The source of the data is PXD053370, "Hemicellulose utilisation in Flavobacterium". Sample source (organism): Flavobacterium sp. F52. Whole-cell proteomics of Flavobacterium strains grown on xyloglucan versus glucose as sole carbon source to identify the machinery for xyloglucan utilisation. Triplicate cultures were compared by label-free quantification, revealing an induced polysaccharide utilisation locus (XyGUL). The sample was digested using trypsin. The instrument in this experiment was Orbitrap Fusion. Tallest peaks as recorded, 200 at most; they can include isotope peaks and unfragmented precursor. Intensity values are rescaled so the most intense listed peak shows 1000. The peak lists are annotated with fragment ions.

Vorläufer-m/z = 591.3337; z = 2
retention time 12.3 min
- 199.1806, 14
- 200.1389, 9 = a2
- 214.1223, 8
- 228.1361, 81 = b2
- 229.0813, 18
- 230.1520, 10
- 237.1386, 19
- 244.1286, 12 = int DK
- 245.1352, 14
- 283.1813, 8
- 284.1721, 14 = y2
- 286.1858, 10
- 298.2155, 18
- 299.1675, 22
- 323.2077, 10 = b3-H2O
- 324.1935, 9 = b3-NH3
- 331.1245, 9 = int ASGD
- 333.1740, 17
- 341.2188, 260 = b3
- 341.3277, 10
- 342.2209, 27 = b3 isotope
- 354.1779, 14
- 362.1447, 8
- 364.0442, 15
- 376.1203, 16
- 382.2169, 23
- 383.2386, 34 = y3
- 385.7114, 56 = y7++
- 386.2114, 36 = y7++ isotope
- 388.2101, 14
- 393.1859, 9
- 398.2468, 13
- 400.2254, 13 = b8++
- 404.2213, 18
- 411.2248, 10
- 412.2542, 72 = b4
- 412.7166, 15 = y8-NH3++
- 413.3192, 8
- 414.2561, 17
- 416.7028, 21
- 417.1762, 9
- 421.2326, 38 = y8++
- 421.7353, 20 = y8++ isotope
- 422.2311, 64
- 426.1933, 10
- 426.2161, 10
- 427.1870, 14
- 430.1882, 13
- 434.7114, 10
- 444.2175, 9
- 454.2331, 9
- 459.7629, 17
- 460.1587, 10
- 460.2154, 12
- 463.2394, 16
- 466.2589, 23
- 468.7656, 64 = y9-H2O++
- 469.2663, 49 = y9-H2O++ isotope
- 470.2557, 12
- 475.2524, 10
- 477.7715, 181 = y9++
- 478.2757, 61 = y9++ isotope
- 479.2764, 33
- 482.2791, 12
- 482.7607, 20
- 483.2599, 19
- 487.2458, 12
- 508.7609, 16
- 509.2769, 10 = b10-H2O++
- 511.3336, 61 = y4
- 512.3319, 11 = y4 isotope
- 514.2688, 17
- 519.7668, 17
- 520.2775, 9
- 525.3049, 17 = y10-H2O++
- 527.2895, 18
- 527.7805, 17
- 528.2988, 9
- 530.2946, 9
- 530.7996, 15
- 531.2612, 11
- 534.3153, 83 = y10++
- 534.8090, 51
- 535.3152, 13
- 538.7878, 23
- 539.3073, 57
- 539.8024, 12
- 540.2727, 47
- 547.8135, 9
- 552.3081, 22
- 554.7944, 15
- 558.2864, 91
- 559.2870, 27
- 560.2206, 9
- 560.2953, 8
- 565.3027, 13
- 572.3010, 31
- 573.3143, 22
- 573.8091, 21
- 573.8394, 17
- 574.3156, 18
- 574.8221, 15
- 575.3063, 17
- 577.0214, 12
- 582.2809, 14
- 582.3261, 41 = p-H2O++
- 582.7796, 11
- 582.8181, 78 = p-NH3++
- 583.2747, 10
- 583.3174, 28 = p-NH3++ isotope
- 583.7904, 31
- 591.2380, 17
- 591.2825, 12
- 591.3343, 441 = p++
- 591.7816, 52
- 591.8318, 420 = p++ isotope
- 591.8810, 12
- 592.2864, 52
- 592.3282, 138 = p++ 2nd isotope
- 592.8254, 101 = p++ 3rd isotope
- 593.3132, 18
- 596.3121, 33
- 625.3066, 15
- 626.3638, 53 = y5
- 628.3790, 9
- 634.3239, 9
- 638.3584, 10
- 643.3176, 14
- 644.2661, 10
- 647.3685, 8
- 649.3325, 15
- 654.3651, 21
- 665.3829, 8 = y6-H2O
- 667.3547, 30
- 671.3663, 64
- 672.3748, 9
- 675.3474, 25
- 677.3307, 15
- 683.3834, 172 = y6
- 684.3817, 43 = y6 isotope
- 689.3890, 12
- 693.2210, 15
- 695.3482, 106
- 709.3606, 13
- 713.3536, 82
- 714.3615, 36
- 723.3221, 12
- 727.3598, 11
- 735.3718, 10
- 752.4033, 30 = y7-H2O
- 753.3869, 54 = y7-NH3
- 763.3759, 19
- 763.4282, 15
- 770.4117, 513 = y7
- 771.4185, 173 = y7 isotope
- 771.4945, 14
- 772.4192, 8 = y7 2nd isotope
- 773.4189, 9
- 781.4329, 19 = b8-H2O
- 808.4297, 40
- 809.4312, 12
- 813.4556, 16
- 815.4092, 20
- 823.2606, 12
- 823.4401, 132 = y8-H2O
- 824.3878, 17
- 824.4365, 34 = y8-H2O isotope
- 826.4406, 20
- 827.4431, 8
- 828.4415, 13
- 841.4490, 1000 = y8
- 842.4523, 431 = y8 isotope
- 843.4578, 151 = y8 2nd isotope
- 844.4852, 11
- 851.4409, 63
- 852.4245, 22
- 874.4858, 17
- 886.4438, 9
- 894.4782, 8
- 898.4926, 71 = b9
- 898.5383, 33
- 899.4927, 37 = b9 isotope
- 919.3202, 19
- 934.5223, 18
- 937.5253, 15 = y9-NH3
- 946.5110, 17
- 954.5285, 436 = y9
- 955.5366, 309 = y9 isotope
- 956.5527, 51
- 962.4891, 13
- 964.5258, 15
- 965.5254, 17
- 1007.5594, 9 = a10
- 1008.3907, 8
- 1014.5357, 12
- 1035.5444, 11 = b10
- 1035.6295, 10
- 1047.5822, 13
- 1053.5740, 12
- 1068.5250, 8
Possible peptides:
  NLIASGDKVHK (prob. 99%)
Mods: none; Formula: C51H88N16O16; Precursor error: -3.0 ppm; Share of listed intensity explained: 69%; Bonds covered: 10 of 10; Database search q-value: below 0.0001; Precursor neutral mass: 1180.653 Da; Residues whose order the peaks leave open: none